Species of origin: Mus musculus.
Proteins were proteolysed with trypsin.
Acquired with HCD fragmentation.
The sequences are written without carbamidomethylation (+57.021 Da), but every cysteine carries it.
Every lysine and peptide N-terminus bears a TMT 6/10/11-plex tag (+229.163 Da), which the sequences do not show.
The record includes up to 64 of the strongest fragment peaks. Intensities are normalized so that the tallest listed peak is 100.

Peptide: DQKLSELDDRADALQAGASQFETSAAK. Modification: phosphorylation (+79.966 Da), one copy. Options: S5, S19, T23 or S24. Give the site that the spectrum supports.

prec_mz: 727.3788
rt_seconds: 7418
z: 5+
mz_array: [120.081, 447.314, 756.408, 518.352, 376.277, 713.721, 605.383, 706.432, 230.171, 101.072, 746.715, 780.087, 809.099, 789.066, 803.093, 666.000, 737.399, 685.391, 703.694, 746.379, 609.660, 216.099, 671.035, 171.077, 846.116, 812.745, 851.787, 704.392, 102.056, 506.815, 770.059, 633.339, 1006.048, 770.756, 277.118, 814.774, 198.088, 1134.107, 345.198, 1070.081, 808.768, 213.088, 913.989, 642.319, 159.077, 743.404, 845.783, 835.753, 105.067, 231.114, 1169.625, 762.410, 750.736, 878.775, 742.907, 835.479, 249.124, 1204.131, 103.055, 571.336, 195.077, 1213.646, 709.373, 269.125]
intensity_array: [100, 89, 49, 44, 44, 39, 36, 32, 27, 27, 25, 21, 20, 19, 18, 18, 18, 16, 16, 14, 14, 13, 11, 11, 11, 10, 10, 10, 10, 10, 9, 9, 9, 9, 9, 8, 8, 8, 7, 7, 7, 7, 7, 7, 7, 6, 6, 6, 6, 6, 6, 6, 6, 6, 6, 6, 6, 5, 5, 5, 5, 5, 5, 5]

b(13) 3+ at 666.000, b(14) 3+ at 703.694 and b(17) 3+ at 789.066 can be explained by S5 but not by S19. A modification at S5 accounts for b(13) 3+ at 666.000, y(5) at 706.432 and b(17) 3+ at 789.066, whereas one at T23 does not. A modification at S5 accounts for y(4) at 605.383, y(5) at 706.432 and b(17) 3+ at 789.066, whereas one at S24 does not. DQKLS(+79.97)ELDDRADALQAGASQFETSAAK, modified at S5.

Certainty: confident, 99%
Identified fragments: 120.081 immonium F | 447.314 y(2) | 518.352 y(3) | 376.277 y(1) | 605.383 y(4) | 706.432 y(5) | 230.171 intact tag | 101.072 immonium Q | 746.715 b(15) 3+ isotope | 789.066 b(17) 3+ | 666.000 b(13) 3+ | 685.391 b(8)-H3PO4 2+ | 703.694 b(14) 3+ | 746.379 b(15) 3+ | 216.099 int. SQ | 812.745 b(18) 3+ | 102.056 immonium E | 506.815 b(5)-H3PO4 2+ | 770.059 b(16) 3+ | 1006.048 b(14)-H3PO4 2+ | 277.118 int. FE | 198.088 int. SQ-H2O | 1134.107 b(17)-H3PO4 2+ | 345.198 b(1) | 1070.081 b(15)-H3PO4 2+ | 913.989 b(12)-H3PO4 2+ | 642.319 b(12) 3+ | 159.077 int. AS | 743.404 b(9)-H3PO4 2+ isotope | 1169.625 b(18)-H3PO4 2+ | 742.907 b(9)-H3PO4 2+ | 835.479 y(6) | 249.124 int. FE-CO | 571.336 b(6)-H3PO4 2+